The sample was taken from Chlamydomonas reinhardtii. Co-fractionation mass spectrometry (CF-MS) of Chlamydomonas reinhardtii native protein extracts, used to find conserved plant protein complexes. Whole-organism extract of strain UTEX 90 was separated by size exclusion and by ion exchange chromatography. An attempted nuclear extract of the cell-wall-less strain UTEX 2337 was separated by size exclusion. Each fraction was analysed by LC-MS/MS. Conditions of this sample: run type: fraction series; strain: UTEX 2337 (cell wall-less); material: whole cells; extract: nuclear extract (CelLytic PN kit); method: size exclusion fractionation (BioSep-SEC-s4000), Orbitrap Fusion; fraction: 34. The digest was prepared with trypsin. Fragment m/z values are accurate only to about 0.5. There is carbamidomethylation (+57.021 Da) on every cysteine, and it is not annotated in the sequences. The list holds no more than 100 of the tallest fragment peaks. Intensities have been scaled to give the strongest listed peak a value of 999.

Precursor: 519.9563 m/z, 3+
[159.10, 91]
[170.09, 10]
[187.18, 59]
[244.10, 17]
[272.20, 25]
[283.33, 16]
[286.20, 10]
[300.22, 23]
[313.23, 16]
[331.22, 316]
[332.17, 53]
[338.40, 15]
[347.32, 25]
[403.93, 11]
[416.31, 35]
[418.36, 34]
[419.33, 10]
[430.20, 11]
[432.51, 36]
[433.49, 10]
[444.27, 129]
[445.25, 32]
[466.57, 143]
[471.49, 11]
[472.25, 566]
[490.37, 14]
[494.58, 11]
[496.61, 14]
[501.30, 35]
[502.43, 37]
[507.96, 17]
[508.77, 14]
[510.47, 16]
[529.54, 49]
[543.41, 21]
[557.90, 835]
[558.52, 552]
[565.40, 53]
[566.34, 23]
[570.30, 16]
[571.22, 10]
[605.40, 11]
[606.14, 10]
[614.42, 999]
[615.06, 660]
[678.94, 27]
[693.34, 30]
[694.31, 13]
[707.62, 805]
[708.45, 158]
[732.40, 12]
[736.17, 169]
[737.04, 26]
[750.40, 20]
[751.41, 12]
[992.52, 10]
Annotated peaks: 529.54 (y9++) | 557.90 (y10++) | 614.42 (y11++) | 707.62 (y12++) | 472.25 (y12+++) | 736.17 (y13++) | 331.22 (b3) | 501.30 (b5) | 416.31 (a4) | 444.27 (b4 or y7++) | 159.10 (immonium W)
Matches:
1. SGWIGGLLQEELKK (probable)
Modified residues: none
Precursor mass error: -5.9 ppm
Bond coverage: 5 of 13
Source protein: NAD-dependent epimerase/dehydratase (EZY22, A2PZD2)
Residues the ladder does not order: G6-K14